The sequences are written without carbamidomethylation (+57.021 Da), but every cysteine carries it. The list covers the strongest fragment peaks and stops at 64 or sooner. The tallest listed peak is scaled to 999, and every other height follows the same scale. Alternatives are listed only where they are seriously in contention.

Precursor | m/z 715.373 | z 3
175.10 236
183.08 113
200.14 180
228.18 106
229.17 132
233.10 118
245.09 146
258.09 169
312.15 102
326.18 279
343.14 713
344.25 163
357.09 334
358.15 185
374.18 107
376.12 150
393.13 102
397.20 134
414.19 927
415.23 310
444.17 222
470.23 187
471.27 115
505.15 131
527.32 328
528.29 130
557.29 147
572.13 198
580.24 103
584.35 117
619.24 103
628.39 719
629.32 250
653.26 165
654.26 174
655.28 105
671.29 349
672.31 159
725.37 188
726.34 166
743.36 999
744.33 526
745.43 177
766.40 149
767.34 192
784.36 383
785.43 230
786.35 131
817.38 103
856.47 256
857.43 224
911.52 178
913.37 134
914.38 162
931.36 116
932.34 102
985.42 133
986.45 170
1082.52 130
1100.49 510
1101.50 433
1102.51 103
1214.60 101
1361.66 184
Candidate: QVSPCVIFIDEIDTLAPAR (firm)
Elemental formula: C95H154N24O30S; Calculated mass: 2143.0983 Da; Explained intensity: 69%; Protein match: Vesicle-fusing ATPase (Tery_2337, Q112L7); Location: 465-483; Organism: Trichodesmium erythraeum; Measured neutral mass: 2143.097 Da
Interpreted peaks:
743.36 → y7
414.19 → y4
628.39 → y6
343.14 → y3
744.33 → y7 isotope
1100.49 → y10
1101.50 → y10 isotope
784.36 → b7
671.29 → b6
527.32 → y5
415.23 → y4 isotope
326.18 → y3-17
856.47 → y8
629.32 → y6 isotope
175.10 → y1
785.43 → b7 isotope
572.13 → b5
767.34 → b7-17
725.37 → y7-18
200.14 → a2
654.26 → b6-17
653.26 → b6-18
914.38 → b8-17
672.31 → b6 isotope
766.40 → b7-18
397.20 → y4-17
913.37 → b8-18
985.42 → y9 or b18^2+
528.29 → y5 isotope
1082.52 → y10-18
931.36 → b8
228.18 → b2 or y2-18
580.24 → b10^2+

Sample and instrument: This one is from Trichodesmium erythraeum IMS101. Proteins were digested with trypsin. MS used: Orbitrap Fusion. MS2 resolution: low (0.5 m/z tolerance).